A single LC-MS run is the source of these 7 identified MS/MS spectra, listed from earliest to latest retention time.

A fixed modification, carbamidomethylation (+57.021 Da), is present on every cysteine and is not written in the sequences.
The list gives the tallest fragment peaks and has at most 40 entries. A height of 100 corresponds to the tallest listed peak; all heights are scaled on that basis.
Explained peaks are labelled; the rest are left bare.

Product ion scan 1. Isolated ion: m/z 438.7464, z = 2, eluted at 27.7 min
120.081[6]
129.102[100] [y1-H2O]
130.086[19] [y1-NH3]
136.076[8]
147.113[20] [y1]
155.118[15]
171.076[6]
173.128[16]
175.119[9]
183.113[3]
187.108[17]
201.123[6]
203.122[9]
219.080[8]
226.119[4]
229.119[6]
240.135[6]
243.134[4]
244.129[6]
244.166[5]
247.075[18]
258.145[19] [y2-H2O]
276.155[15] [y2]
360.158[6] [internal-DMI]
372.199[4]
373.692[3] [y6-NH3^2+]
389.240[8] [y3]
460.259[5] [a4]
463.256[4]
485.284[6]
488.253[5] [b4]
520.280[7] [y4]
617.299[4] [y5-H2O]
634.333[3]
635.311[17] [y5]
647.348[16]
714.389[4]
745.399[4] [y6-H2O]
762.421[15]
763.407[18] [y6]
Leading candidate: IKDMIEK
Conf.: 99%
Molecular formula: C38H69N9O12S
Mass error: -0.4 ppm
Cleavages seen: 6 of 6

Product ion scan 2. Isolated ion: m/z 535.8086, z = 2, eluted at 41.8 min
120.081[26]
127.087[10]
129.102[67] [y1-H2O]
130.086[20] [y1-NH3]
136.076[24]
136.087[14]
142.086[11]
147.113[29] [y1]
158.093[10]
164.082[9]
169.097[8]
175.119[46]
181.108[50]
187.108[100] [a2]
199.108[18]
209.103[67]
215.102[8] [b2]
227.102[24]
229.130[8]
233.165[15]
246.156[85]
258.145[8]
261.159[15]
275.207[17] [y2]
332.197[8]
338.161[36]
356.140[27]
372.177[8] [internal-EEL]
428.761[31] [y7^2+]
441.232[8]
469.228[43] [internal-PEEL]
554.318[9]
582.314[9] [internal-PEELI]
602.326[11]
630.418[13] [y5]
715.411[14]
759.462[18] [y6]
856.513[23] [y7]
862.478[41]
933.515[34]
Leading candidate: DVPEELIKK
Conf.: 99%
Molecular formula: C48H83N11O16
Mass error: +0.7 ppm
Cleavages seen: 5 of 8
Further peaks fit a co-eluting peptide: HAFILQDAR, charge 2, m/z 535.79; its peaks: 175.12 [y1], 209.10 [b2], 246.16 [y2], 602.33 [y5], 715.41 [y6], 862.48 [y7], 933.52 [y8]

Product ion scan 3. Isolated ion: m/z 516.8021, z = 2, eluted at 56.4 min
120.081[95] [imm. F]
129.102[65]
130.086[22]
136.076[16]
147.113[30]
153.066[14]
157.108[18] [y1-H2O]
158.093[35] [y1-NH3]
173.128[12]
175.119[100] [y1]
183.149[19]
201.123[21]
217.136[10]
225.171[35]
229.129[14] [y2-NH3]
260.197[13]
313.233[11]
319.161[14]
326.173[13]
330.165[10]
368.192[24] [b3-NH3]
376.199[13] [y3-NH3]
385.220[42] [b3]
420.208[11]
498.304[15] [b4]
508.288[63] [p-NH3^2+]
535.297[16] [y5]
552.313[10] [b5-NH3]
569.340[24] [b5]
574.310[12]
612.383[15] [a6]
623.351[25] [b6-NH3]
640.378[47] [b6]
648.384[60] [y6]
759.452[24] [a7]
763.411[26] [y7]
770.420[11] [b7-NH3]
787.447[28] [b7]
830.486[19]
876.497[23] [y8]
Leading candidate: RLDIAAFAR
Conf.: 99%
Molecular formula: C46H77N15O12
Mass error: +2.0 ppm
Cleavages seen: 8 of 8

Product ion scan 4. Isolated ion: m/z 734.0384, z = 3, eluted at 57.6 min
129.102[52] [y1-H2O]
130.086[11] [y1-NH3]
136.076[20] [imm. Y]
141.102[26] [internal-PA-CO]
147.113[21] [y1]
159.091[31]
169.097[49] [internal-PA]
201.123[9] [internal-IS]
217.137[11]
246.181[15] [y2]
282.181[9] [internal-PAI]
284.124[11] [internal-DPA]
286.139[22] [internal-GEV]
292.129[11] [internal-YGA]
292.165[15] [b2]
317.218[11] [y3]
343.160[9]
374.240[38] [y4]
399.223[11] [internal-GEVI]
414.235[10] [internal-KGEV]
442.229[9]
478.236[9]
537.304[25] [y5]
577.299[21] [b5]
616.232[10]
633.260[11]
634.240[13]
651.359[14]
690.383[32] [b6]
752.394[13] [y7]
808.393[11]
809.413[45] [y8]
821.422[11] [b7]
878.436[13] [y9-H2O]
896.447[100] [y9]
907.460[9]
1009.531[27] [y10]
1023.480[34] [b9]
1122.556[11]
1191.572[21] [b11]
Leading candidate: YKGEVIMSDPAISGTNYGAVK
Conf.: 99%
Molecular formula: C97H154N24O32S
Mass error: +2.4 ppm
Cleavages seen: 14 of 20

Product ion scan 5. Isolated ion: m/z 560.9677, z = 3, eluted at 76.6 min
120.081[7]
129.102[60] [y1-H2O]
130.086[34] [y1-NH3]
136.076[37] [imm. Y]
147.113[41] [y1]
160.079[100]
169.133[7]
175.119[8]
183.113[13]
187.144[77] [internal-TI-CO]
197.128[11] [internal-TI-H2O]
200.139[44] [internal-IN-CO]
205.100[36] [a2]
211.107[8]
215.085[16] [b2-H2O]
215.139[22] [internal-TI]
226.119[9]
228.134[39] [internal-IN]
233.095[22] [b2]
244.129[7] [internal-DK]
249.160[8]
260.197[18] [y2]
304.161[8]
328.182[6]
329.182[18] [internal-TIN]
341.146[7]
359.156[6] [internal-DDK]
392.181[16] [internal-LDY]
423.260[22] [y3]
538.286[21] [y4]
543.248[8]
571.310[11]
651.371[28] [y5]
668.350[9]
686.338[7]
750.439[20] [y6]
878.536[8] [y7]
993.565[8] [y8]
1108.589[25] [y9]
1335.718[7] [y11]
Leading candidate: MTINIDDKVLDYLK
Conf.: 99%
Molecular formula: C75H125N17O24S
Mass error: +0.5 ppm
Cleavages seen: 11 of 13

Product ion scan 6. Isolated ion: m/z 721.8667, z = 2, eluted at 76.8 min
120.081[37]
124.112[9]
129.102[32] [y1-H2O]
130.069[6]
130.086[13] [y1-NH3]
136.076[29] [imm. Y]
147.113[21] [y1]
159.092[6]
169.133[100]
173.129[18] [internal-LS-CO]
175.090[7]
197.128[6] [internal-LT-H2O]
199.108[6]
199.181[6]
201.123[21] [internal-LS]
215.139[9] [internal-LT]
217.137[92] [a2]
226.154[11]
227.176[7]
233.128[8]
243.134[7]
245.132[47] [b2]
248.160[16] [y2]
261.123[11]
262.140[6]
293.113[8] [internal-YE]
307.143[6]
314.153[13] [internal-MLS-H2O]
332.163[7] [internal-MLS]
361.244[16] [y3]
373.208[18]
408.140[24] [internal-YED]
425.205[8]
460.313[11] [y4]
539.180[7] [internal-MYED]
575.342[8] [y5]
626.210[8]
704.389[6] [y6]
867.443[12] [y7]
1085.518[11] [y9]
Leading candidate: LMLSMYEDVLTK
Conf.: 99%
Molecular formula: C64H107N13O20S2
Mass error: -0.6 ppm
Cleavages seen: 9 of 11

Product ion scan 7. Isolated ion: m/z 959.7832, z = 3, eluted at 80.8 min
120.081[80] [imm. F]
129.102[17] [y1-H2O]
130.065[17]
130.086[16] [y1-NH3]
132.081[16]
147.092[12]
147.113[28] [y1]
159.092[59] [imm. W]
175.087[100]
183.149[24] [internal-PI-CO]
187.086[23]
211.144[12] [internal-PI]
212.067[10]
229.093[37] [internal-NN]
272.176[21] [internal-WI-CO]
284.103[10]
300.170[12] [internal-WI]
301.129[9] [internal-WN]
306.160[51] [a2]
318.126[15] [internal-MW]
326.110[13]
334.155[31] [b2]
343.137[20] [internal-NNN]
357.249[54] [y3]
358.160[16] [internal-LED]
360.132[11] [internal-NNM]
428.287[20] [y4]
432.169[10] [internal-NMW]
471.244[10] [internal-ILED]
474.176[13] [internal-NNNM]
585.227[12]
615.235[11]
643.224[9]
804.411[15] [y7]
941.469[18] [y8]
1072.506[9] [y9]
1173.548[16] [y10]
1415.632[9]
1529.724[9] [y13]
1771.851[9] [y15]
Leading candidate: FWNNNMWILEDLQTMHNMMAPIK
Conf.: 90%
Molecular formula: C129H193N33O34S4
Mass error: +0.2 ppm
Cleavages seen: 10 of 22

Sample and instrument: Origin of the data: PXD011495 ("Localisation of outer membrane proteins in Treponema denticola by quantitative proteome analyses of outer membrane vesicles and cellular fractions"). Organism of origin: Treponema denticola ATCC 35405. Label-free proteomics of Treponema denticola outer membrane vesicles and cellular fractions to localise outer membrane proteins and lipoproteins. Whole cell samples are compared with other fractions across replicates. Recorded for this sample: strain: ATCC 35405. The digestion used trypsin. Instrument = Q Exactive.